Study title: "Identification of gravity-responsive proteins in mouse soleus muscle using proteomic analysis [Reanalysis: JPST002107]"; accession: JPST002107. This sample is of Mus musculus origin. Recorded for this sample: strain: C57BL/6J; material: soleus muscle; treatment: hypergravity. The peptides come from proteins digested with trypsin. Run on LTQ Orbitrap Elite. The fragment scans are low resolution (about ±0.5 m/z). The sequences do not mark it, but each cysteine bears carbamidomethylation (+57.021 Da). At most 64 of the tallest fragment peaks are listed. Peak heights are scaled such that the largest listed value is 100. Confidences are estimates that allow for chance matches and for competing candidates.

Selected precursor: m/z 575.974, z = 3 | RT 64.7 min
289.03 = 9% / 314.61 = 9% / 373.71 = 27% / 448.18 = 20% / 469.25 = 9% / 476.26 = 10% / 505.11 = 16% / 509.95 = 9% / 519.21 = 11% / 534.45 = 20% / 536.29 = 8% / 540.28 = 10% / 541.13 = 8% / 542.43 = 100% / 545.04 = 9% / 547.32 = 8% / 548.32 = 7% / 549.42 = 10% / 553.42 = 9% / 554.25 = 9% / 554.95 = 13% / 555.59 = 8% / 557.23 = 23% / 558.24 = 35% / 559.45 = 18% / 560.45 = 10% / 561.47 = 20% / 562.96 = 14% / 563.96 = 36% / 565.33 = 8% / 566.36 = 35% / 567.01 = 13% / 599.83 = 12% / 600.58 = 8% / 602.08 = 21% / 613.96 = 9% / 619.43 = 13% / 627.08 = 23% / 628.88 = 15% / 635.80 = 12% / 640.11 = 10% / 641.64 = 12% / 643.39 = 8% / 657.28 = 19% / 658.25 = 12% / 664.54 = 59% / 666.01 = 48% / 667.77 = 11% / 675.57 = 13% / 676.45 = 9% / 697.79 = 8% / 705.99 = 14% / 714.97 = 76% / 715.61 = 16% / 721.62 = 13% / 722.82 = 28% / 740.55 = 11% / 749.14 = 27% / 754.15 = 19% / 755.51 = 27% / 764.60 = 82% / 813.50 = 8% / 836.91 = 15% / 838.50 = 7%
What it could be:
- TPVTGYFVDLKEASAK [0.99]
Modified residues: none
Calculated mass: 1724.8985 Da
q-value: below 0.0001
Protein match: Myomesin-1 (Myom1, Q62234)
Organism: Mus musculus
Measured neutral mass: 1724.900 Da
Order taken from the database: F7-L10, E12-K16
Assignments:
505.11: y(5)
554.25: y(10)^2
635.80: y(11)^2
664.54: y(12)^2
714.97: y(13)^2
764.60: y(14)^2
542.43: y(15)^3
619.43: b(6)
547.32: b(10)^2